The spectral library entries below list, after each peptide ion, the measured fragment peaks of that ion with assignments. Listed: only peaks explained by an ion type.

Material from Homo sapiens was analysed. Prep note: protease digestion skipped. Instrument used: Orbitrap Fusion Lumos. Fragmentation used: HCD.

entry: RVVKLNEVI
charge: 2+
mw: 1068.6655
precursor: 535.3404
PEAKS
231.170[115] y2
355.245[451] b3
411.746[164] b7-NH3++
420.258[395] b7++
460.788[149] b8-H2O++
461.280[396] b8-NH3++
469.793[999] b8++
483.341[248] b4
526.832[152] prec-NH3++
596.425[161] b5
693.442[113] b6-NH3
710.468[200] b6
839.509[257] b7
$$$$
Assignment confidence: almost certain

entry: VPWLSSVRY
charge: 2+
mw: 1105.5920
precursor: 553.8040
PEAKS
136.076[85] imm. Y
159.092[119] imm. W
169.134[167] a2
182.081[53] y1
197.128[170] b2
256.144[167] internal PW-CO
284.139[364] internal PW
383.207[81] b3
397.224[101] internal PWL
447.229[57] y7-NH3++
504.269[999] y8++
524.284[85] y4
611.315[633] y5
724.399[921] y6
910.479[875] y7
1007.531[196] y8
$$$$
Assignment confidence: almost certain

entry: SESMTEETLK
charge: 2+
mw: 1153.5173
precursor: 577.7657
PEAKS
129.102[58] y1-H2O
147.113[38] y1
189.087[502] a2
191.085[43] internal SM-CO
199.071[29] b2-H2O
217.082[399] b2
219.080[25] internal SM
260.197[27] y2
286.103[82] b3-H2O
304.114[133] b3
360.140[21] internal TEE
361.244[67] y3
460.723[90] y8-H2O++
490.287[66] y4
568.760[41] prec-H2O++
619.330[101] y5
702.368[24] y6-H2O
720.378[408] y6
851.418[218] y7
920.439[92] y8-H2O
938.450[999] y8
1049.484[23] y9-H2O
$$$$
Assignment confidence: almost certain

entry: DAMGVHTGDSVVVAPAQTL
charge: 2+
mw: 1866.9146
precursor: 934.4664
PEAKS
132.102[99] y1
141.102[110] internal AP-CO
169.097[256] internal AP
230.113[92] internal QT
233.149[101] y2
297.155[848] internal PAQ
343.197[295] y3-H2O
344.181[186] y3-NH3
361.207[108] y3
368.192[197] internal APAQ
398.203[370] internal PAQT
511.287[264] y5-H2O
512.268[127] y5-NH3
529.298[999] y5
585.267[99] b12++
600.335[379] y6
611.260[237] b6
712.308[165] b7
884.357[205] b9
953.380[152] b10-H2O
971.387[266] b10
1042.461[188] a11
1052.446[476] b11-H2O
1070.457[662] b11
1141.534[118] a12
1151.517[120] b12-H2O
1169.523[990] b12
1250.582[103] b13-H2O
1268.593[883] b13
1321.616[90] b14-H2O
1339.630[887] b14
$$$$
Assignment confidence: almost certain